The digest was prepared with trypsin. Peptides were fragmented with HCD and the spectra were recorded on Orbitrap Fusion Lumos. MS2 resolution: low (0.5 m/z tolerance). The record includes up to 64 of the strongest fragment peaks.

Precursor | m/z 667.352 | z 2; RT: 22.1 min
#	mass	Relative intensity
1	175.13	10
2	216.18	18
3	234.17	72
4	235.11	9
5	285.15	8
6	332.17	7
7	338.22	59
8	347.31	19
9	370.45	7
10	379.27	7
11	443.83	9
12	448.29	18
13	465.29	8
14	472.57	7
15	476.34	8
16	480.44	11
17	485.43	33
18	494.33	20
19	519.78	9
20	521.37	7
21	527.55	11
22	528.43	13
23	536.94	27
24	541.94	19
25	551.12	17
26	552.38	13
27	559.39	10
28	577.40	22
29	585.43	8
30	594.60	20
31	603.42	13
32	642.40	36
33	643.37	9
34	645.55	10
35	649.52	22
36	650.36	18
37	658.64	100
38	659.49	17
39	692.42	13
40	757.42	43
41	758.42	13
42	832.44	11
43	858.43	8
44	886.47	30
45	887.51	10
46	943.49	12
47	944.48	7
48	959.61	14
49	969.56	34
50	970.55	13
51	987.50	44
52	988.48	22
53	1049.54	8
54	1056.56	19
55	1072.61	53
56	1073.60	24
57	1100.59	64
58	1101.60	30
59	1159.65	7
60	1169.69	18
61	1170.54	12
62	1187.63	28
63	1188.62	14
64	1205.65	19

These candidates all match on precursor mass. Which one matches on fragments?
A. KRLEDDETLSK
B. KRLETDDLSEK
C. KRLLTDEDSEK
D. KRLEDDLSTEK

A; KRLEDDETLSK.

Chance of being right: 0.99
Marked peaks: 234.17 (y2+ +SK), 347.31 (y3+ +L), 448.29 (y4+ +T), 577.40 (y5+ +E), 692.42 (y6+ +D), 1049.54 (y9+ +LED), 1205.65 (y10+ +R), 603.42 (y10++), 285.15 (b2+ +KR), 642.40 (b5+ +LED), 757.42 (b6+ +D), 379.27 (b6++), 886.47 (b7+ +E), 987.50 (b8+ +T), 1100.59 (b9+ +L), 1187.63 (b10+ +S), 216.18 (y2-H2O+), 559.39 (y5-H2O+), 969.56 (b8-H2O+), 1169.69 (b10-H2O+), 370.45 (a3+), 858.43 (a7+), 1159.65 (a10+), 658.64 (p-H2O++), 643.37 (b5+ iso1), 758.42 (b6+ iso1), 887.51 (b7+ iso1), 970.55 (b8-H2O+ iso1), 988.48 (b8+ iso1), 1101.60 (b9+ iso1), 1170.54 (b10-H2O+ iso1)